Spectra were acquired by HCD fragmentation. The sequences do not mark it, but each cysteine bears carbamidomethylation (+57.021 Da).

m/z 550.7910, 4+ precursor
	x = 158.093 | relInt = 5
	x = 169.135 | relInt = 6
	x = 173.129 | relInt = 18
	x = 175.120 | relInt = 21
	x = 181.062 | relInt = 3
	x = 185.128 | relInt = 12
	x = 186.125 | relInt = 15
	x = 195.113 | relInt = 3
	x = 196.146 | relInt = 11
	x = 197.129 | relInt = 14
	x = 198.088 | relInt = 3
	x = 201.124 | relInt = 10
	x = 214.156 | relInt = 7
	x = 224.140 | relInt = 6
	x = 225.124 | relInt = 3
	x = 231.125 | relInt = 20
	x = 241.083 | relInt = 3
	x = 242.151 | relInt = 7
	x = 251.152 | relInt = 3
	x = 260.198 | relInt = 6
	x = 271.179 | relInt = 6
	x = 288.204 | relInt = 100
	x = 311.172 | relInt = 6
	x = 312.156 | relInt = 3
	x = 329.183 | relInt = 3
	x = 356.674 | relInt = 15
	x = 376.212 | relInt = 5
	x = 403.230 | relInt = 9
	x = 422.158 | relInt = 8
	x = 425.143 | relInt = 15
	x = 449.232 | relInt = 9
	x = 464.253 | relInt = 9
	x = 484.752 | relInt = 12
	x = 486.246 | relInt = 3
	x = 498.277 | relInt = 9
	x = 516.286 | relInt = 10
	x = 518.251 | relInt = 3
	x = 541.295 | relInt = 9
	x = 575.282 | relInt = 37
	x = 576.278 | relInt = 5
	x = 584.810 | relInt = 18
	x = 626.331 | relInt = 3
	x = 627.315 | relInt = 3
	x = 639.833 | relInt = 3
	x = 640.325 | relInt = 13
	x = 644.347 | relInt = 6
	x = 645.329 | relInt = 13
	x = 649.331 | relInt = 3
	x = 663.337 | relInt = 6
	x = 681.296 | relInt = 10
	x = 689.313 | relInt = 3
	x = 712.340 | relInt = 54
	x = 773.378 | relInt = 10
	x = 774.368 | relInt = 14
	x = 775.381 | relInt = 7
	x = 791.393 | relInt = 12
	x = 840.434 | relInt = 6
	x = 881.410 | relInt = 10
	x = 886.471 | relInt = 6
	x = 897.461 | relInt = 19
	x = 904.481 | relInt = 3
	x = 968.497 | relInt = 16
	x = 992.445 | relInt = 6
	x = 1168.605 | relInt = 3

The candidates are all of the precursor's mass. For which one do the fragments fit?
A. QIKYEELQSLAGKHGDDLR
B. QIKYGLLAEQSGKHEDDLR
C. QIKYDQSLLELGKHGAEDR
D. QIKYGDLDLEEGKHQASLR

QIKYEELQSLAGKHGDDLR, listed as A. The counts of b and y ions that match are 18 for A, 5 for B, 2 for C and 3 for D.

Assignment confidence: confident
Identified fragments: y1-NH3 (158.093) | int. SL-CO (173.129) | y1 (175.120) | int. LA (185.128) | int. GK (186.125) | int. SL (201.124) | a2 (214.156) | b2-H2O (224.140) | b2-NH3 (225.124) | b2 (242.151) | y2-NH3 (271.179) | y2 (288.204) | int. LQS-H2O (311.172) | int. LQS (329.183) | y6 2+ (356.674) | y3 (403.230) | int. YEE (422.158) | int. HGDD (425.143) | y8 2+ (449.232) | y9 2+ (484.752) | b4-NH3 (516.286) | y4 (518.251) | y10 2+ (541.295) | y5 (575.282) | y11 2+ (584.810) | y12-H2O 2+ (639.833) | y12-NH3 2+ (640.325) | b5-H2O (644.347) | b5-NH3 (645.329) | y6 (712.340) | b6-H2O (773.378) | b6-NH3 (774.368) | b6 (791.393) | y7 (840.434) | b7-H2O (886.471) | y8 (897.461) | b7 (904.481) | y9 (968.497) | y11 (1168.605)